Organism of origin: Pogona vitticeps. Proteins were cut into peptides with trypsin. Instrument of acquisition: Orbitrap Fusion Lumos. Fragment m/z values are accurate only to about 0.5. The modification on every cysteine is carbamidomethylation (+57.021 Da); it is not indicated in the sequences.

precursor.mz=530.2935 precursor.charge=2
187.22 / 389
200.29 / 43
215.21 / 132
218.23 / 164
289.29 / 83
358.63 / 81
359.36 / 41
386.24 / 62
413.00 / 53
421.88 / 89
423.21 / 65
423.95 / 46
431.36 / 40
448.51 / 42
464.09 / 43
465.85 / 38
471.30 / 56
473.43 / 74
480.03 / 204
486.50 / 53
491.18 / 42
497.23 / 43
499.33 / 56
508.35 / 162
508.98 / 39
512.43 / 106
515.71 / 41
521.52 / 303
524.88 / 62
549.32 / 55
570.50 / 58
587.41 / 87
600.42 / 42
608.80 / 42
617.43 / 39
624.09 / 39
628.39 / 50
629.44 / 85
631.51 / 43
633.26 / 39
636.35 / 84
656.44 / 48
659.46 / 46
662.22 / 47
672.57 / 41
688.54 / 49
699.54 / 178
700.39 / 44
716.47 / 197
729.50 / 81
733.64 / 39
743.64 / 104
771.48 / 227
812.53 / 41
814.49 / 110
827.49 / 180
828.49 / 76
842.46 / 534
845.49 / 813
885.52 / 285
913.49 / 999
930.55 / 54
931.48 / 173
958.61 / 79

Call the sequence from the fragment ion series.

For the precursor at m/z 530.2935 in charge state 2+, the neutral mass is 1058.572 Da.

Reading the y ions from the C-terminus, with water plus a proton (19.018) as the start:
y2 218.23: +199.21 = a gap that could be A + K/Q
y3 289.29: +71.06 = A
y5 431.36: +142.07 = possibly A + A
y6 587.41: +156.05 = R
y7 716.47: +129.06 = E
y8 845.49: +129.02 = E
y9 958.61: +113.12 = L/I
Beyond the last y ion, up to the whole peptide (MH+): 100.97 = T

b ions read from the N-terminal end; the starting point is a proton (1.007):
b2 215.21: +214.20 = a gap that could be D + V, or L/I + T
b4 473.43: +258.22 = possibly E + E
b5 629.44: +156.01 = R
b6 700.39: +70.95 = A
b7 771.48: +71.09 = A
b8 842.46: +70.98 = A
b9 913.49: +71.03 = A
End of the b ladder to MH+ - H2O: 128.08 = K/Q

Peptide matched to the spectrum: TLEERAAAAK, computed mass 1058.572 Da. The ladders do not distinguish L from I or K from Q.

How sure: confident
Marked peaks: {"218.23": "y2", "289.29": "y3", "431.36": "y5", "587.41": "y6", "716.47": "y7", "845.49": "y8", "958.61": "y9", "480.03": "y9++", "215.21": "b2", "473.43": "b4", "629.44": "b5", "700.39": "b6", "771.48": "b7", "842.46": "b8", "421.88": "b8++", "913.49": "b9", "200.29": "y2-H2O", "699.54": "y7-NH3", "827.49": "y8-H2O", "187.22": "a2", "814.49": "a8", "885.52": "a9", "521.52": "precursor-H2O++"}